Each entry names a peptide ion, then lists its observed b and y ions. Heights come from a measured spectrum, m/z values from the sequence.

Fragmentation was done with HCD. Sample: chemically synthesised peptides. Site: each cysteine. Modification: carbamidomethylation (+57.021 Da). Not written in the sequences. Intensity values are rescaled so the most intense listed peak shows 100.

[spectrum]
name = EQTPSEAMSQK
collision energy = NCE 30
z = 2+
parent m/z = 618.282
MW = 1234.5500
x = 147.11; intensity = 17; annotation = y1
x = 258.11; intensity = 23; annotation = b2
x = 275.17; intensity = 2; annotation = y2
x = 359.16; intensity = 9; annotation = b3
x = 362.20; intensity = 16; annotation = y3
x = 439.21; intensity = 52; annotation = y8(2+)
x = 489.73; intensity = 15; annotation = y9(2+)
x = 493.24; intensity = 9; annotation = y4
x = 564.28; intensity = 16; annotation = y5
x = 693.32; intensity = 9; annotation = y6
x = 780.36; intensity = 20; annotation = y7
x = 877.41; intensity = 100; annotation = y8
x = 978.46; intensity = 35; annotation = y9

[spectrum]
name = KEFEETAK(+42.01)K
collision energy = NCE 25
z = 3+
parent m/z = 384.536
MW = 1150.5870
x = 147.11; intensity = 41; annotation = y1
x = 159.11; intensity = 23; annotation = y2(2+)
x = 245.16; intensity = 17; annotation = y4(2+)
x = 258.14; intensity = 20; annotation = b2
x = 317.22; intensity = 74; annotation = y2
x = 388.26; intensity = 99; annotation = y3
x = 405.21; intensity = 50; annotation = b3
x = 489.30; intensity = 100; annotation = y4
x = 534.26; intensity = 58; annotation = b4
x = 618.35; intensity = 13; annotation = y5
x = 663.30; intensity = 34; annotation = b5

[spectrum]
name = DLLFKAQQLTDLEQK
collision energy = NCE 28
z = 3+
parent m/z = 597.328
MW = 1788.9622
x = 147.11; intensity = 2; annotation = y1
x = 229.12; intensity = 44; annotation = b2
x = 275.17; intensity = 5; annotation = y2
x = 342.20; intensity = 9; annotation = b3
x = 367.19; intensity = 2; annotation = y6(2+)
x = 404.21; intensity = 2; annotation = y3
x = 472.76; intensity = 3; annotation = b8(2+)
x = 489.27; intensity = 1; annotation = b4
x = 517.30; intensity = 8; annotation = y4
x = 579.83; intensity = 1; annotation = b10(2+)
x = 632.33; intensity = 9; annotation = y5
x = 651.36; intensity = 18; annotation = y11(2+)
x = 688.40; intensity = 2; annotation = b6
x = 724.89; intensity = 71; annotation = y12(2+)
x = 733.37; intensity = 31; annotation = y6
x = 781.43; intensity = 100; annotation = y13(2+)
x = 816.46; intensity = 4; annotation = b7
x = 846.46; intensity = 11; annotation = y7
x = 944.52; intensity = 7; annotation = b8
x = 974.52; intensity = 4; annotation = y8
x = 1102.57; intensity = 2; annotation = y9
x = 1173.61; intensity = 6; annotation = y10

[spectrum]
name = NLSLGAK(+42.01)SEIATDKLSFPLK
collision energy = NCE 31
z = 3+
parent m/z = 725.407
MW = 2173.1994
x = 147.11; intensity = 13; annotation = y1
x = 228.13; intensity = 69; annotation = b2
x = 260.20; intensity = 6; annotation = y2
x = 315.17; intensity = 17; annotation = b3
x = 357.25; intensity = 48; annotation = y3
x = 504.32; intensity = 12; annotation = y4
x = 524.81; intensity = 2; annotation = y9(2+)
x = 560.32; intensity = 3; annotation = y10(2+)
x = 591.35; intensity = 15; annotation = y5
x = 616.87; intensity = 5; annotation = y11(2+)
x = 681.39; intensity = 3; annotation = y12(2+)
x = 704.43; intensity = 12; annotation = y6
x = 724.90; intensity = 32; annotation = y13(2+)
x = 792.44; intensity = 2; annotation = b15(2+)
x = 809.96; intensity = 40; annotation = y14(2+)
x = 832.53; intensity = 13; annotation = y7
x = 845.47; intensity = 20; annotation = y15(2+)
x = 873.99; intensity = 100; annotation = y16(2+)
x = 930.53; intensity = 39; annotation = y17(2+)
x = 942.49; intensity = 2; annotation = b9
x = 947.56; intensity = 11; annotation = y8
x = 974.04; intensity = 78; annotation = y18(2+)
x = 1048.60; intensity = 25; annotation = y9
x = 1119.64; intensity = 50; annotation = y10
x = 1232.72; intensity = 27; annotation = y11
x = 1361.77; intensity = 13; annotation = y12
x = 1448.80; intensity = 36; annotation = y13

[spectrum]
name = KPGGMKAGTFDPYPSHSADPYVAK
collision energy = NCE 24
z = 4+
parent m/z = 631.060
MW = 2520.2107
x = 545.77; intensity = 100; annotation = b11(2+)
x = 577.33; intensity = 100; annotation = y5
x = 586.29; intensity = 67; annotation = y11(2+)
x = 648.97; intensity = 100; annotation = b19(3+)
x = 716.35; intensity = 100; annotation = y13(2+)
x = 798.38; intensity = 67; annotation = y23(3+)

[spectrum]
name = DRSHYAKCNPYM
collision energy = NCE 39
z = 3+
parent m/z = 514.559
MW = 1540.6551
x = 150.06; intensity = 34; annotation = y1
x = 248.62; intensity = 26; annotation = b4(2+)
x = 272.14; intensity = 8; annotation = b2
x = 313.12; intensity = 13; annotation = y2
x = 330.15; intensity = 27; annotation = b5(2+)
x = 359.17; intensity = 8; annotation = b3
x = 365.67; intensity = 19; annotation = b6(2+)
x = 410.17; intensity = 8; annotation = y3
x = 429.71; intensity = 12; annotation = b7(2+)
x = 496.23; intensity = 100; annotation = b4
x = 509.73; intensity = 38; annotation = b8(2+)
x = 566.75; intensity = 57; annotation = b9(2+)
x = 592.25; intensity = 4; annotation = y9(2+)
x = 615.28; intensity = 7; annotation = b10(2+)
x = 659.29; intensity = 20; annotation = b5
x = 730.33; intensity = 38; annotation = b6
x = 812.34; intensity = 2; annotation = y6
x = 858.42; intensity = 9; annotation = b7
x = 883.38; intensity = 2; annotation = y7
x = 1132.50; intensity = 3; annotation = b9

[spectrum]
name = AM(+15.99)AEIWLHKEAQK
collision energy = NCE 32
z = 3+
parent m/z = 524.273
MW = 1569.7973
x = 147.11; intensity = 15; annotation = y1
x = 219.08; intensity = 24; annotation = b2
x = 275.17; intensity = 4; annotation = y2
x = 290.12; intensity = 4; annotation = b3
x = 346.21; intensity = 6; annotation = y3
x = 370.71; intensity = 9; annotation = y6(2+)
x = 419.16; intensity = 2; annotation = b4
x = 427.25; intensity = 5; annotation = y7(2+)
x = 475.25; intensity = 9; annotation = y4
x = 520.29; intensity = 22; annotation = y8(2+)
x = 576.83; intensity = 24; annotation = y9(2+)
x = 603.35; intensity = 13; annotation = y5
x = 641.35; intensity = 22; annotation = y10(2+)
x = 676.87; intensity = 100; annotation = y11(2+)
x = 740.40; intensity = 26; annotation = y6
x = 750.39; intensity = 11; annotation = y12(2+)
x = 853.49; intensity = 14; annotation = y7
x = 1039.57; intensity = 9; annotation = y8
x = 1152.65; intensity = 2; annotation = y9

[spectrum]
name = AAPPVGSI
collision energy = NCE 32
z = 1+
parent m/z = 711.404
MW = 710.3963
x = 337.19; intensity = 2; annotation = b4
x = 436.26; intensity = 1; annotation = b5
x = 472.28; intensity = 11; annotation = y5
x = 493.28; intensity = 1; annotation = b6
x = 569.33; intensity = 100; annotation = y6
x = 580.31; intensity = 1; annotation = b7